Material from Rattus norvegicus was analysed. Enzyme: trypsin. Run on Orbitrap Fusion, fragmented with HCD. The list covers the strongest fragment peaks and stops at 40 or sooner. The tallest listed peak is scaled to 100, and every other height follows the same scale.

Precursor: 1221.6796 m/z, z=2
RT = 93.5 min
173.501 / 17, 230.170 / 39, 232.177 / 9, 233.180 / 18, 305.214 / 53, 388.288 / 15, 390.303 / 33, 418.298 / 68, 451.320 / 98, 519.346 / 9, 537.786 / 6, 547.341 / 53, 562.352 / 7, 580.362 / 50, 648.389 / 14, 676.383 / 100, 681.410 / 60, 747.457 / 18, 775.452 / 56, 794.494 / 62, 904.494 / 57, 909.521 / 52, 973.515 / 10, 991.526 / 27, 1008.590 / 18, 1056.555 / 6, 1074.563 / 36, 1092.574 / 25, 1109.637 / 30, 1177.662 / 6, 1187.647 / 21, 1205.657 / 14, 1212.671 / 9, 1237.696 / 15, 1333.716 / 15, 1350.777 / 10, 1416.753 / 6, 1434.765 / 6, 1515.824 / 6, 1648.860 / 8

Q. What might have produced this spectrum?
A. [TMTpro]-LEEVESTLQTVDLTEK[TMTpro] - 0.99

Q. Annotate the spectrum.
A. cleaved tag (305.214) | a1 (390.303) | b1 (418.298) | y1 (451.320) | a2 (519.346) | b2 (547.341) | y2-H2O (562.352) | y2 (580.362) | a3 (648.389) | b3 (676.383) | y3 (681.410) | a4 (747.457) | b4 (775.452) | y4 (794.494) | b5 (904.494) | y5 (909.521) | b6-H2O (973.515) | b6 (991.526) | y6 (1008.590) | b7-H2O (1074.563) | b7 (1092.574) | y7 (1109.637) | a8 (1177.662) | b8-H2O (1187.647) | b8 (1205.657) | precursor-H2O²⁺ (1212.671) | y8 (1237.696) | b9 (1333.716) | y9 (1350.777) | b10-H2O (1416.753) | b10 (1434.765) | b11-H2O (1515.824) | b12 (1648.860)